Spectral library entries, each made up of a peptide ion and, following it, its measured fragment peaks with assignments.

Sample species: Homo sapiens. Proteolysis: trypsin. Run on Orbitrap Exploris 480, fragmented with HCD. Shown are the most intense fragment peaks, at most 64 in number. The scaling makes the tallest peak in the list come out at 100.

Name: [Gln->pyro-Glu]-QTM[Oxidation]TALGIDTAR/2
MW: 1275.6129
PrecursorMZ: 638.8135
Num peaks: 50
120.0808 13
136.0757 10
141.8621 5
145.0971 8
149.0450 6
149.8679 5
157.8567 4
164.0665 5
173.1287 5
178.9043 4
180.7182 4
187.1440 9
212.1454 5
227.2926 100
227.3007 49
248.6519 5
262.2330 5
322.6935 5
327.2821 5
342.1120 12 b3-H2O
347.2029 9 y3
360.1222 10 b3
417.1438 9
443.1591 44 b4-H2O
461.1702 14 b4
462.2313 13 y4
514.1972 29 b5-H2O
519.7214 5
523.8043 6
532.2061 10 b5
534.9705 8
553.5448 5
567.4399 5
582.0167 5
632.3362 62 y6
665.3624 5
682.5977 5
702.3121 9 b7
723.8541 7
741.3904 5
743.4916 5
745.4189 57 y7
745.4531 5
772.4929 5
816.4600 13 y8
845.8737 5
861.7699 6
917.5056 12 y9
1010.3303 5
1129.6053 6
Reliability: 99%